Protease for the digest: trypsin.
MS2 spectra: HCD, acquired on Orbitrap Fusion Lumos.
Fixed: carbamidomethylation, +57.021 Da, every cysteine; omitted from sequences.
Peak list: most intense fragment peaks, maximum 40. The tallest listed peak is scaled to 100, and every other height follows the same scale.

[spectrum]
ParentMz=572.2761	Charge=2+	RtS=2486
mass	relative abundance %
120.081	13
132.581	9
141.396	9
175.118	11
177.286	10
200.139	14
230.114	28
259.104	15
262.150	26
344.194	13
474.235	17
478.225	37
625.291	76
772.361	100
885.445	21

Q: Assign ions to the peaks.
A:
| m/z | ion |
|---|---|
| 120.08 | Imm-F |
| 175.12 | y1 |
| 259.10 | b3 |
| 262.15 | y2 |
| 478.23 | y4 |
| 625.29 | y5 |
| 772.36 | y6 |
| 885.45 | y7 |

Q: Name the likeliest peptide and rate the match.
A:
1. GSNLFFSESR	near certain, 99%